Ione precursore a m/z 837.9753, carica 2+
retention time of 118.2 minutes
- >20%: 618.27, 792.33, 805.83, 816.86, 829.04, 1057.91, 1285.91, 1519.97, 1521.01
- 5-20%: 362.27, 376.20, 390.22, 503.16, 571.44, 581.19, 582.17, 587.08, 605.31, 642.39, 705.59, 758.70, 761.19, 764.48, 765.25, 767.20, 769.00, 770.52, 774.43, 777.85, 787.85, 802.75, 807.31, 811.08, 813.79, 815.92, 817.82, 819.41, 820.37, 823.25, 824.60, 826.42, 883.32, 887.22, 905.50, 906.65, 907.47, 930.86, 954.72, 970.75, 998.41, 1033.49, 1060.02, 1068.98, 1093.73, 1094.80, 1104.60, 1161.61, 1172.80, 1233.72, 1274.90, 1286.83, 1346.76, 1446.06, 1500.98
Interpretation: (+229.16)-C(+57.02)LDSSIQAGLILR (very high, 99%)
Modifications: a TMT 6/10/11-plex tag on the N-terminus and carbamidomethylation on C1
Theoretical neutral mass: 1673.9337 Da
Cleavages seen: 11 of 12
Species: Paratrimastix pyriformis
Observed mass: 1673.936 Da
Peptide ends: one end was not made by the enzyme
Order not fixed by the main ion series: none
Interpreted peaks: 362.27 a1, 390.22 b1, 503.16 b2, 571.44 y5, 587.08 y11^2, 618.27 b3, 642.39 y6, 705.59 b4, 764.48 a5, 770.52 y7, 774.43 b5-18, 792.33 b5, 829.04 precursor-18^2, 905.50 b6, 970.75 y9, 1033.49 b7, 1057.91 y10, 1104.60 b8, 1161.61 b9, 1172.80 y11, 1274.90 b10, 1285.91 y12, 1286.83 y12 isotope, 1500.98 b12

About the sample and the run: Sample from Paratrimastix pyriformis. Sample details: material: cells; tmt channels: differential centrifugation subcellular fractions (LOPIT). Digestion enzyme: trypsin. The instrument was Orbitrap Fusion, and the fragmentation method was CID. MS2 resolution: low (0.5 m/z tolerance).